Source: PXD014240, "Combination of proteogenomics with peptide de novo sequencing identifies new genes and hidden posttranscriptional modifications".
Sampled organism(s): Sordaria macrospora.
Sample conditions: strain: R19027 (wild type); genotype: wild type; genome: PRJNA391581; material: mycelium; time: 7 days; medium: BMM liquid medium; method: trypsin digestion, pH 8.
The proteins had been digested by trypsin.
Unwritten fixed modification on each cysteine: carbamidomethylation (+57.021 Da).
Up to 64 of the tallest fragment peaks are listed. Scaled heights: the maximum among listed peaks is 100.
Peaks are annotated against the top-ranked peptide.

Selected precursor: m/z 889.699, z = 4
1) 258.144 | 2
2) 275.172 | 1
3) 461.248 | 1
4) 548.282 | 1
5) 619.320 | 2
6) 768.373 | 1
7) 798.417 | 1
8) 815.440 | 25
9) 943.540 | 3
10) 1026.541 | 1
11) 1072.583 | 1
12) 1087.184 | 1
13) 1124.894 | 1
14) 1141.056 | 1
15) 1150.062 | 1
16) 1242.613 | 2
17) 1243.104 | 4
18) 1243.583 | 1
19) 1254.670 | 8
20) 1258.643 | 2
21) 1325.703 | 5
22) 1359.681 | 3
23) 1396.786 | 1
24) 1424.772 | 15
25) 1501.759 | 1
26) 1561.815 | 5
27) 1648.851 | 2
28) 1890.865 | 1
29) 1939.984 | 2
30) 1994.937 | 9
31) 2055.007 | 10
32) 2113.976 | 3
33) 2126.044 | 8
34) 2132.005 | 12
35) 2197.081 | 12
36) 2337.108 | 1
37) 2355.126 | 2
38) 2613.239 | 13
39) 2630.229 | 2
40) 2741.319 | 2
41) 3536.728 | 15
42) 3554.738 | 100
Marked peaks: 275.172 is y2 +QK, 461.248 is y3 +W, 548.282 is y4 +S, 619.320 is y5 +A, 815.440 is y7 +PV, 943.540 is y8 +K, 1072.583 is y9 +E, 1258.643 is y11 +GE, 1359.681 is y12 +T, 1501.759 is y14 +AA, 1994.937 is y18, 2132.005 is y19 +H, 1026.541 is b9, 1254.670 is b11 +ID, 1325.703 is b12 +A, 1424.772 is b13 +V, 1561.815 is b14 +H, 1648.851 is b15 +S, 1939.984 is b17 +QY, 2055.007 is b18 +D, 2126.044 is b19 +A, 2197.081 is b20 +A, 2355.126 is b22 +TG, 1242.613 is b23^2 +E, 2613.239 is b24 +E, 2741.319 is b25 +K, 258.144 is y2-NH3, 798.417 is y7-NH3, 1890.865 is y17-NH3, 2113.976 is y19-H2O, 1141.056 is b21-NH3^2, 2337.108 is b22-H2O, 1243.104 is b23^2 iso1
Plausible peptides:
1. ALLSQLRDEIDAVHSQYDAATGEEKPVASWQK [0.99]
Modified residues: none
Chemical formula: C155H243N43O53
Matched intensity: 56%
Backbone bonds with an ion: 19 of 31
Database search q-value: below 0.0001
From protein: Uncharacterized protein (SMACR_05937, A0A8S8ZE80)
Organism: Sordaria macrospora
Measured neutral mass: 3554.767 Da